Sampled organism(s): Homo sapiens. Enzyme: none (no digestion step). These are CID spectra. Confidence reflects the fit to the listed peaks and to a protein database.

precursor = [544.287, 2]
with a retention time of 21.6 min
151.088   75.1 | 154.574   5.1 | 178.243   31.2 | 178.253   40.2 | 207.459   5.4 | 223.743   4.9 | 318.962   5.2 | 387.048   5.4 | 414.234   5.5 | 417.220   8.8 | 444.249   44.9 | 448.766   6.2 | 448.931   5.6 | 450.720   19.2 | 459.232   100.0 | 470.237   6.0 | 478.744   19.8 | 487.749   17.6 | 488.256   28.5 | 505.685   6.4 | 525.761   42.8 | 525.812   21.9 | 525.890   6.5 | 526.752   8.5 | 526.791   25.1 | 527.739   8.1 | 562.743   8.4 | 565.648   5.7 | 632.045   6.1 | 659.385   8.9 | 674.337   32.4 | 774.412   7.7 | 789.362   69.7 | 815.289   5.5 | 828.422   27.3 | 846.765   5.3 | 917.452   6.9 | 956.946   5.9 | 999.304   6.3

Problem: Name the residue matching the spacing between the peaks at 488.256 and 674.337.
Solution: Delta = 186.081; match: tryptophan (W) (residue mass 186.079).

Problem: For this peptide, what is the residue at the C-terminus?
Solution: Arginine (R).

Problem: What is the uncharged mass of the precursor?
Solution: The calculation (m/z − 1.00728) × 2 returns 1086.559 Da.

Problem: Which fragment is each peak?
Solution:
m/z 417.220: y3
m/z 488.256: y4
m/z 674.337: y5
m/z 789.362: y6
m/z 917.452: y7
m/z 459.232: y7++
m/z 414.234: b4
m/z 450.720: y7-NH3++

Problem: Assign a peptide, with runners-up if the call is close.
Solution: {"AVKDWANQR": "very high, 99%"}

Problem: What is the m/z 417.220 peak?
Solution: m/z 417.220 is due to y3, that is, the last 3 residues (NQR), charge 1+.

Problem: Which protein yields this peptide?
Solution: Coilin (COIL, P38432), residues 207 to 215.